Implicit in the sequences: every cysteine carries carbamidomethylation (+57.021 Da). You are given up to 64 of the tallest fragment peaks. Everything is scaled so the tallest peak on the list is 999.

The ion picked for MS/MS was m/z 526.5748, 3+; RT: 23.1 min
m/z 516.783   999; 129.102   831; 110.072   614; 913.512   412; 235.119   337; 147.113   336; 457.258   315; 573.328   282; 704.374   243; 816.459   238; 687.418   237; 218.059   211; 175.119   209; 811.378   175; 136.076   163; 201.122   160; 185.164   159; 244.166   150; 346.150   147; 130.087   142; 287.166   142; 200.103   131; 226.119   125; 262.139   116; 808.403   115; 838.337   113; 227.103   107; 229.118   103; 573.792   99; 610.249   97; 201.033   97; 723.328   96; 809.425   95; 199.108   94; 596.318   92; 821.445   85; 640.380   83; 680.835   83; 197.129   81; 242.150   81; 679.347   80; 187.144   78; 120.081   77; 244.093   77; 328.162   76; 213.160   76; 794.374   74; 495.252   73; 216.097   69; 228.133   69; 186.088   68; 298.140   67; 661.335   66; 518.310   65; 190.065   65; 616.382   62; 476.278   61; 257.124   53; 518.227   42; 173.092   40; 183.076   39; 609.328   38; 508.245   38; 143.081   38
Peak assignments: y(1)-H2O 129.102, y(1) 147.113, y(5) 573.328, b(2) 218.059, y(1)-NH3 130.087, y(5) 2+ 287.166, y(2) 262.139, y(10) 2+ 573.792, y(12) 2+ 680.835, a(2) 190.065, y(4) 476.278
Leading candidate: GCVDKDDTNPTIDK (0.90)
Mods: only the fixed ones
Formula: C63H104N18O27S
Monoisotopic mass: 1576.7039 Da
Error: -0.8 ppm
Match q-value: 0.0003
Neutral mass: 1576.703 Da
Order not fixed by the main ion series: G1-C2, V3-D4, K5-N9, T11-I12

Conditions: Protease used: trypsin.